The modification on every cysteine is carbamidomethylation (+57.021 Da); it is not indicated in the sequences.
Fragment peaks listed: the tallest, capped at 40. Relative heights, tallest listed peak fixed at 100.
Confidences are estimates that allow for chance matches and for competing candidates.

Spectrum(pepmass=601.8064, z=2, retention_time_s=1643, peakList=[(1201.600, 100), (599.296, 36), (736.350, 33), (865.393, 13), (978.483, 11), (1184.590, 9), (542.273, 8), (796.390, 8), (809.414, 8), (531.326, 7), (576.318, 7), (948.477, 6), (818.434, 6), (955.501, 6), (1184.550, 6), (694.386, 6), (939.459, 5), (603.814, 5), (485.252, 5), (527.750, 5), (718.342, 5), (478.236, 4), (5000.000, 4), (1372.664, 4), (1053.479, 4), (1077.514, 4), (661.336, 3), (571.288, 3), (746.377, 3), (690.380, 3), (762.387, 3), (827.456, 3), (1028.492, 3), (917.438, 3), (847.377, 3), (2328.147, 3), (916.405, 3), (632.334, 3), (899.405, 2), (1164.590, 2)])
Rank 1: [Gln->pyro-Glu]-QILEHGGFYR (high, 99%)
Formula: C56H79N15O15; Calculated mass: 1201.5880 Da; Share of listed intensity explained: 34%; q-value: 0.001; Observed mass: 1201.598 Da
Marked peaks: y(3) = 485.25; y(4) = 542.27; y(5) = 599.30; b(6) = 661.34; b(7) = 718.34; y(6) = 736.35; y(7)-H2O = 847.38; y(7) = 865.39; y(8) = 978.48; b(9) = 1028.49

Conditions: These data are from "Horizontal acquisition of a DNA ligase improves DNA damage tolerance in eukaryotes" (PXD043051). Origin (species): Adineta vaga. Recorded for this sample: material: whole animal soluble protein extract. Digestion of the proteins employed trypsin. Acquisition was done on timsTOF Pro.